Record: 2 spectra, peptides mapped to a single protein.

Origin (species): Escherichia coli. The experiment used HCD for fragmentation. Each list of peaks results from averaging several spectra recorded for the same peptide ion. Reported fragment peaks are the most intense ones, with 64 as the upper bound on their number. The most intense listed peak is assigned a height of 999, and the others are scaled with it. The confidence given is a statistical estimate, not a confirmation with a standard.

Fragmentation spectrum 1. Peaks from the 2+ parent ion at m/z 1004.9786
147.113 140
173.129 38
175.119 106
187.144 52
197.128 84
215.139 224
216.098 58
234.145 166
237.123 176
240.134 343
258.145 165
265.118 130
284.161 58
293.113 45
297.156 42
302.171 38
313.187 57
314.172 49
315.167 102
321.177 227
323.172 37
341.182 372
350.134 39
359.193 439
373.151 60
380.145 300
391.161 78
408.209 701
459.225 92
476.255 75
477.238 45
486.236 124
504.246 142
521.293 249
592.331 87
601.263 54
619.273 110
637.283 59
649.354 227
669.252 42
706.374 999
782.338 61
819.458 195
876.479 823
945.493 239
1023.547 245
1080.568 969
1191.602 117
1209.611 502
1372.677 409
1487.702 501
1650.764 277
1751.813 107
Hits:
  GSITYDYEGFGIGGAISSSK	99%
Assignments: 147.11: y1, 187.14: int(IT-28), 197.13: int(IT-18), 215.14: int(IT), 234.15: y2, 237.12: int(TY-28), 240.13: b3-18, 258.15: b3, 265.12: int(TY), 284.16: int(SIT-18), 293.11: int(YE), 302.17: int(SIT), 321.18: y3, 341.18: b4-18, 350.13: int(YEG), 359.19: b4, 380.15: int(TYD), 391.16: int(EGFG), 408.21: y4, 504.25: b5-18, 521.29: y5, 592.33: y6, 619.27: b6-18, 637.28: b6, 649.35: y7, 706.37: y8, 782.34: b7-18, 819.46: y9, 876.48: y10, 1023.55: y11, 1080.57: y12, 1191.60: y13-18, 1209.61: y13, 1372.68: y14, 1487.70: y15, 1650.76: y16, 1751.81: y17

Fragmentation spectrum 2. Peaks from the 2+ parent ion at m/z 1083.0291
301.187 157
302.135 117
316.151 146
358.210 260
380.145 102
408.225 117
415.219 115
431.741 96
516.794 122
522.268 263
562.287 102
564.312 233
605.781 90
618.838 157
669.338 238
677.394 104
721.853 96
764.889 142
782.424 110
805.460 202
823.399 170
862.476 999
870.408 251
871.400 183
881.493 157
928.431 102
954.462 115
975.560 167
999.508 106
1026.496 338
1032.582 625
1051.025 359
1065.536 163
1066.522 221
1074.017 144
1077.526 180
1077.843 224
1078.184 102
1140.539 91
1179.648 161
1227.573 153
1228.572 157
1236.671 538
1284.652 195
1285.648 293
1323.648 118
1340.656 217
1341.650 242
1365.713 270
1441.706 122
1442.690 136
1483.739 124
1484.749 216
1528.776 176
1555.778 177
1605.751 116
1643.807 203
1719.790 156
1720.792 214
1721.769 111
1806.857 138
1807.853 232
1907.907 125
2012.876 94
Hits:
  GSITYDYEGFGIGGAISSSKR	99%
Assignments: 380.15: int(TYD), 516.79: y11(2+), 564.31: y5, 618.84: y13(2+), 677.39: y6, 764.89: y15(2+), 805.46: y8, 862.48: y9, 954.46: y18(2+), 975.56: y10, 1032.58: y11, 1074.02: precursor-18(2+), 1179.65: y12, 1236.67: y13, 1365.71: y14, 1528.78: y15, 1643.81: y16, 1806.86: y17, 1807.85: y17 13C, 1907.91: y18

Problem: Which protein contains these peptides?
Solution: Outer membrane porin C (ompC, P06996).

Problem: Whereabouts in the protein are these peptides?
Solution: GSITYDYEGFGIGGAISSSK (203-222), GSITYDYEGFGIGGAISSSKR (203-223).

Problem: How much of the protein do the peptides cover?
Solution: Coverage by residue: 21 of 367 (6%).